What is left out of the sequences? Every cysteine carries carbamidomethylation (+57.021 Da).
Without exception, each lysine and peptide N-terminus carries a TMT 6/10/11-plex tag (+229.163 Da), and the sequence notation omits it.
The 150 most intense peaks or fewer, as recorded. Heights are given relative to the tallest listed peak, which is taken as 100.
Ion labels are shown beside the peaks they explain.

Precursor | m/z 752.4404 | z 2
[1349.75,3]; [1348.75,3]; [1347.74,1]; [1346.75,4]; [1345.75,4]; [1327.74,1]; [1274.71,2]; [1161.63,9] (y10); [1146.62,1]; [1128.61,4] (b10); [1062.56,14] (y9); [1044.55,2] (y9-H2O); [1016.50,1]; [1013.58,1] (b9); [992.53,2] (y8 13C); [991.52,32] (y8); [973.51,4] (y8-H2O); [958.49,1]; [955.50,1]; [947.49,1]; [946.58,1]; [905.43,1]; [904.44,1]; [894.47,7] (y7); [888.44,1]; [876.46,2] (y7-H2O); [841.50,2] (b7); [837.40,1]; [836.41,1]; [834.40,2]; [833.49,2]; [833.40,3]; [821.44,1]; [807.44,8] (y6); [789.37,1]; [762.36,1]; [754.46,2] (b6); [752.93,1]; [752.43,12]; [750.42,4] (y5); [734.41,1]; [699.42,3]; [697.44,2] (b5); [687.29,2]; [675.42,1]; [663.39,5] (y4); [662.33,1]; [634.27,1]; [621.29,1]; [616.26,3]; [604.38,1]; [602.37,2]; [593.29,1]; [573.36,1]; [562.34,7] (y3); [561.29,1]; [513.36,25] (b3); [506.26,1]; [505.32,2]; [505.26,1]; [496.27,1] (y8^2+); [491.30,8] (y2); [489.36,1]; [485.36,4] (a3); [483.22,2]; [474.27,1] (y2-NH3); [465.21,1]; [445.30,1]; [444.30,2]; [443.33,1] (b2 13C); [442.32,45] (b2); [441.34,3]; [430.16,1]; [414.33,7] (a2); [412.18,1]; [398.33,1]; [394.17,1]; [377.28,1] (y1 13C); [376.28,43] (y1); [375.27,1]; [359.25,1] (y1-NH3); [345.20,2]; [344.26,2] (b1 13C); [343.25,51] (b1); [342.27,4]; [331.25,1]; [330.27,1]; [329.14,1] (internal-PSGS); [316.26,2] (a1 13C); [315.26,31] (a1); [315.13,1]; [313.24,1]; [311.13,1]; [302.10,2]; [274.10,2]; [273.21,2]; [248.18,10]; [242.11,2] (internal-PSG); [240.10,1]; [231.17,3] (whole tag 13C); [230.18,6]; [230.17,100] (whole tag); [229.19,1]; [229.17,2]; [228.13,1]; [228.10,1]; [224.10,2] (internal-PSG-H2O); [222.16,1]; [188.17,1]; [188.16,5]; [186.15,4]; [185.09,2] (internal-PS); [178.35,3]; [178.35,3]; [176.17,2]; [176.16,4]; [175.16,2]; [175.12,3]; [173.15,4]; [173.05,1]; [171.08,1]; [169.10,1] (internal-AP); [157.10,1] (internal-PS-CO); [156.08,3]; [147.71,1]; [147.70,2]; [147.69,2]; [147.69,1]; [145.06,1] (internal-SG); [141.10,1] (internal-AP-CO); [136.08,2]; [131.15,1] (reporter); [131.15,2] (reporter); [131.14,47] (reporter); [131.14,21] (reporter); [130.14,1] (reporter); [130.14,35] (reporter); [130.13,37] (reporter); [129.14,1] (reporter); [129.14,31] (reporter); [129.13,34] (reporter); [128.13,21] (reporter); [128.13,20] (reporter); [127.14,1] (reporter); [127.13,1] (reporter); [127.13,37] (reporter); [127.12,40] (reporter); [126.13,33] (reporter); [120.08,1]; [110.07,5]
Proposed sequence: IVAPSGSTADK (99%)
Explained intensity: 82%; Protein match: Bifunctional purine biosynthesis protein ATIC (Atic, Q9CWJ9); Neutral mass: 1502.866 Da; Termini: one end was not made by the enzyme; Residues the ladder does not order: none

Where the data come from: The study covers Homo sapiens and Mus musculus. Experimental condition: material: patient-derived xenograft tumor; clinical group: ER-positive breast cancer; fraction: 04. Protease: trypsin. Spectra were recorded on LTQ Orbitrap using HCD fragmentation.